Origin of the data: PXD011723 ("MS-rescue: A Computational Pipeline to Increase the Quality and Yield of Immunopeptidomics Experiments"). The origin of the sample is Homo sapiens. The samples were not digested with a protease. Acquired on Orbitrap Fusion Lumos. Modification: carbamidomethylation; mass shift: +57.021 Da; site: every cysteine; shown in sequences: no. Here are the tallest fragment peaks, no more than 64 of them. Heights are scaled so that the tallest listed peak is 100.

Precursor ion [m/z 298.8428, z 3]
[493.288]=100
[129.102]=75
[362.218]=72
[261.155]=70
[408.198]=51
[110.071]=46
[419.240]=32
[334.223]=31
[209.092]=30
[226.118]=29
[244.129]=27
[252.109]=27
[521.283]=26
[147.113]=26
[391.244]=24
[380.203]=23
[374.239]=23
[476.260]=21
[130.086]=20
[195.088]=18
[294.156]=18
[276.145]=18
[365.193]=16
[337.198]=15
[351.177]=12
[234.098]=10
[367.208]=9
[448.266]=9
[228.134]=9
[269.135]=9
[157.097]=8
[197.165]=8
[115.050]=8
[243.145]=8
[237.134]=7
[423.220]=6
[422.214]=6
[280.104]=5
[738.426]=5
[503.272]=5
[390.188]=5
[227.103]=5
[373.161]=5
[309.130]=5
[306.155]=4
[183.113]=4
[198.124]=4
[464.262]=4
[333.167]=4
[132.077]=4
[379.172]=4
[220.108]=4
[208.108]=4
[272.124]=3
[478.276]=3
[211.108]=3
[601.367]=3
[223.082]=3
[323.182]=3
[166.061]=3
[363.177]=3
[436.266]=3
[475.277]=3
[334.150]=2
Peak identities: 147.113 y1, 261.155 y2, 374.239 y3, 601.367 y6, 738.426 y7, 157.097 b2, 294.156 b3, 351.177 b4, 408.198 b5, 521.283 b6, 130.086 y1-NH3, 243.145 y2-H2O, 244.129 y2-NH3, 276.145 b3-H2O, 333.167 b4-H2O, 390.188 b5-H2O, 503.272 b6-H2O, 129.102 a2, 323.182 a4, 380.203 a5, 493.288 a6, 115.050 internal GG, 195.088 internal HG, 228.134 internal IN, 237.134 internal VH, 252.109 internal HGG, 365.193 internal HGGL, 110.071 Imm-H
Peptide candidates: {"GVHGGLINK": "75%", "GVHGGILNK": "20%"}
Precursor neutral mass: 893.507 Da